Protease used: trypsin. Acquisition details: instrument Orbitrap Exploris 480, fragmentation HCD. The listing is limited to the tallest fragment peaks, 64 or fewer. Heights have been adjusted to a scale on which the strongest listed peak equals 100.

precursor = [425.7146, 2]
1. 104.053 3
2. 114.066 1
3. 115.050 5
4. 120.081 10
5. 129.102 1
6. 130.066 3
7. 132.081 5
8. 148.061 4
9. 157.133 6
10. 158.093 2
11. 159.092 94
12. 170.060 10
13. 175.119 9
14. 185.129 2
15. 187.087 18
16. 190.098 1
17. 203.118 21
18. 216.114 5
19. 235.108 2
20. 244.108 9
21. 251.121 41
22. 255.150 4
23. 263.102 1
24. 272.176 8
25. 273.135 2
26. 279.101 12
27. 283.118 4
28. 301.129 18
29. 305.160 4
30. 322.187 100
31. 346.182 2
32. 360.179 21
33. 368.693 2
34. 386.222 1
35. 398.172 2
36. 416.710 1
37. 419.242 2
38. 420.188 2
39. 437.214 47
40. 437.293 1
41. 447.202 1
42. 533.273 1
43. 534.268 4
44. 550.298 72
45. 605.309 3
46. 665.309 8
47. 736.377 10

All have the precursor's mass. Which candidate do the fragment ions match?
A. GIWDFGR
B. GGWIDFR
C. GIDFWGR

(B)
Series b and y, matched ions: 1 for A, 8 for B and 1 for C.

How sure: secure
Assignments:
115.050,b2
120.081,Imm-F
158.093,y1-NH3
159.092,Imm-W
175.119,y1
216.114,internal-GW-CO
235.108,internal-DF-CO
244.108,internal-GW
263.102,internal-DF
273.135,a3
283.118,b3-H2O
301.129,b3
305.160,y2-NH3
322.187,y2
360.179,y5-NH3 2+
368.693,y5 2+
416.710,prec-H2O 2+
420.188,y3-NH3
437.214,y3
533.273,y4-NH3
550.298,y4
736.377,y5